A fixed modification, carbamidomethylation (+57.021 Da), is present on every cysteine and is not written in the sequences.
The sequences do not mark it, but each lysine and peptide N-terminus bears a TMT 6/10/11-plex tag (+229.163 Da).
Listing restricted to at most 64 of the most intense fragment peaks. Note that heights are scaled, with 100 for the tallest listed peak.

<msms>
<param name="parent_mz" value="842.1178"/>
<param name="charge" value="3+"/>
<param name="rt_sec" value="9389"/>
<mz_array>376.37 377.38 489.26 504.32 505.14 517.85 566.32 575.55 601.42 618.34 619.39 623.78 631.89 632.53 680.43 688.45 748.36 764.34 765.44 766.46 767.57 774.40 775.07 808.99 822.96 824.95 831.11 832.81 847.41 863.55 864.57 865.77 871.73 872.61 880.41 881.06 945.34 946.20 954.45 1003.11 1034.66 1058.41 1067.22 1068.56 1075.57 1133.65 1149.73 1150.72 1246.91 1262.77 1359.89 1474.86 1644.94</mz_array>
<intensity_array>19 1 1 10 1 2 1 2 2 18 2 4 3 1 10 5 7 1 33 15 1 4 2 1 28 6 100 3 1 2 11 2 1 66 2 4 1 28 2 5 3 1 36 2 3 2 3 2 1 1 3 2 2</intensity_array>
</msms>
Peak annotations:
376.37	y1 +K
504.32	y2 +Q
618.34	y3 +N
765.44	y4 +F
864.57	y5 +V
517.85	y7^2 +GL
1149.73	y8 +D
774.40	b13^2
831.11	b14^2 +L
880.41	b15^2 +V
748.36	y4-17
377.38	y1 M+1
505.14	y2 M+1
619.39	y3 M+1
766.46	y4 M+1
1150.72	y8 M+1
Sequence: LGGAM[Oxidation]EDTELIDGLVFNQK
How sure: very strong
Modifications: oxidation on M5; Elemental formula: C105[13C]8H184N24[15N]2O36S; Theoretical neutral mass: 2523.3296 Da; Cleavages seen: 8 of 18; Observed mass: 2523.332 Da

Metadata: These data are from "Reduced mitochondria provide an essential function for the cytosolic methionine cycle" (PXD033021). organism=Paratrimastix pyriformis. Experimental condition: material: cells; tmt channels: differential centrifugation subcellular fractions (LOPIT). Enzymatic digestion was performed using trypsin. The mass spectrometer used was Orbitrap Fusion, with CID as the fragmentation method. Expect fragment mass errors of up to 0.5 m/z.